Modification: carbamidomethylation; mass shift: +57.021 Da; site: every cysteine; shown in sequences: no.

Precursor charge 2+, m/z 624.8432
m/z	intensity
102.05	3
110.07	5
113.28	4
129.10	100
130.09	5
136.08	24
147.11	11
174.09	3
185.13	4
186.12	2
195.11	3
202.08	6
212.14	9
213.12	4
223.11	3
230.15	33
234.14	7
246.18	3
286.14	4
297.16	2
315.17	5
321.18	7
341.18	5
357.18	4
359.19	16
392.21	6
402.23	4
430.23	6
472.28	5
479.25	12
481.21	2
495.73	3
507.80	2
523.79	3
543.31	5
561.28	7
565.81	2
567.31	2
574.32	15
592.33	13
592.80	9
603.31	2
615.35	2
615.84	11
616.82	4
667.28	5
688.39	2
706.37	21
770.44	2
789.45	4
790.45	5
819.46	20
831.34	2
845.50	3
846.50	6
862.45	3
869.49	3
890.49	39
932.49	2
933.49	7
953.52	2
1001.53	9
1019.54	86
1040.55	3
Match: TKEALNLSASSK [0.99]
PTMs: none | Theoretical neutral mass: 1247.6721 Da | Explained intensity: 76% | Bond coverage: 11 of 11 | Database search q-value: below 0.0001 | Order not shown by the fragments: none
What each peak is: immonium E (102.05), y1-H2O+ (129.10), y1-NH3+ (130.09), y1+ (147.11), internal-AL (185.13), b2-H2O+ (212.14), b2-NH3+ (213.12), b2+ (230.15), y2+ (234.14), internal-NLS-H2O (297.16), internal-NLS (315.17), y3+ (321.18), b3-H2O+ (341.18), b3+ (359.19), y4+ (392.21), a4+ (402.23), b4+ (430.23), y5+ (479.25), b5+ (543.31), y11-NH3++ (565.81), y11++ (574.32), y6+ (592.33), prec-H2O++ (615.84), y7+ (706.37), b7+ (770.44), y8+ (819.46), y9+ (890.49), y10-H2O+ (1001.53), y10+ (1019.54)

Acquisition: Enzymatic digestion was performed using trypsin. Which instrument and fragmentation? Orbitrap Exploris 480 and HCD.